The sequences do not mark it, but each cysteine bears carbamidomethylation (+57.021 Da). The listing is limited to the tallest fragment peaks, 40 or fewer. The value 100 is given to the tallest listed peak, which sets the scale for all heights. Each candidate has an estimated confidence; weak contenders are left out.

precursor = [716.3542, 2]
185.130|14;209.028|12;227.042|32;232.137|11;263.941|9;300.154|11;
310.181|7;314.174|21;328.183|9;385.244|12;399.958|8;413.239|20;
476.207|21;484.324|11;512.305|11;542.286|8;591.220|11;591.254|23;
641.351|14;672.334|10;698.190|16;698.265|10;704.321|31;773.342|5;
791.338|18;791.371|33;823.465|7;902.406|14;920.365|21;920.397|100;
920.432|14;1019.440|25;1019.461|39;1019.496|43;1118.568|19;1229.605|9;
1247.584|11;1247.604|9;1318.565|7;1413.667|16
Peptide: IAEVVESIDEDGR (99%)
Formula: C59H98N16O25 | Matched intensity: 48% | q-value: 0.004 | Neutral mass: 1430.694 Da | Cleavage: one end was not made by the enzyme | Residues whose order the peaks leave open: I1-A2, I8-D9, E10-D11, G12-R13
Peak assignments:
920.397  y8
1019.461  y9
704.321  y6
314.174  b3
476.207  y4
413.239  b4
791.338  y7
185.130  b2
641.351  b6
385.244  a4
300.154  AEV internal
232.137  y2
512.305  b5
1247.584  y11
823.465  b8-H2O
773.342  y7-H2O

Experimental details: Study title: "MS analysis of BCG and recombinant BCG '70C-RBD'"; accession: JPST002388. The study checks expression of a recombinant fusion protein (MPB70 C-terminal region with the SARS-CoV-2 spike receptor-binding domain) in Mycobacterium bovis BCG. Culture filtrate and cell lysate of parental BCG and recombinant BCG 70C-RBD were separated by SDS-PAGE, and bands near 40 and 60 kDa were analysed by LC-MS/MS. The peptides result from digestion with trypsin. Spectrometer: TripleTOF 5600.